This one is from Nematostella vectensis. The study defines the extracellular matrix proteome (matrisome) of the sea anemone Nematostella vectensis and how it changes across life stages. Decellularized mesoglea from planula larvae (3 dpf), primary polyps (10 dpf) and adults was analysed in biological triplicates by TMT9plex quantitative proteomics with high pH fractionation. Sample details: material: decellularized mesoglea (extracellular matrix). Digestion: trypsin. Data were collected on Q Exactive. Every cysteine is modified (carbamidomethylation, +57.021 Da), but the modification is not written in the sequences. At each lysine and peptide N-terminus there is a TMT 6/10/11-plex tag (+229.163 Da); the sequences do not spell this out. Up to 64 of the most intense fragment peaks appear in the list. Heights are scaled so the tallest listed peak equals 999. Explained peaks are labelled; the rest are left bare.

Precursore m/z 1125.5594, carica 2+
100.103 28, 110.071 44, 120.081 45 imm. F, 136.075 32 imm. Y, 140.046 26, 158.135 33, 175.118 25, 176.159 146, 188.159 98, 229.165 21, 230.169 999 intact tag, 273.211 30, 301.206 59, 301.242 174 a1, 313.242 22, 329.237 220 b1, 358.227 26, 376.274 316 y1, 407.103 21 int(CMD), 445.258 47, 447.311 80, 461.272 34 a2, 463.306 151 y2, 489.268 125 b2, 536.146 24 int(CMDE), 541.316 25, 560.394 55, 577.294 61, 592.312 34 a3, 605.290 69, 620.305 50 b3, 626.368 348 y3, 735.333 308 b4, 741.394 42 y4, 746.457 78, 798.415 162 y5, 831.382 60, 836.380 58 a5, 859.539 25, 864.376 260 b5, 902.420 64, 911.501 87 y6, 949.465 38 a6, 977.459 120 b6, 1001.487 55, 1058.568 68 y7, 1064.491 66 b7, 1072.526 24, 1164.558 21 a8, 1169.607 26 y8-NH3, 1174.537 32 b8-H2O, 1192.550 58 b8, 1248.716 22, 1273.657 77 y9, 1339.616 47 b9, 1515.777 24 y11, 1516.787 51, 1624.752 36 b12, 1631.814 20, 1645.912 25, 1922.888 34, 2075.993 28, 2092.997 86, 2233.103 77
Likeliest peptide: VCMDEISQFLGDYSK
Probability: 0.99
Other contenders: n/a
Mods: only the fixed ones
Elemental formula: C93[13C]8H158N20[15N]2O31S2
Calculated monoisotopic mass: 2249.1114 Da
Error: -3.2 ppm
Share of listed intensity explained: 73%
Protein: AAA+ ATPase domain-containing protein (NEMVEDRAFT_v1g135061, A7SWB3)
Taxon: Nematostella vectensis
Precursor neutral mass: 2249.104 Da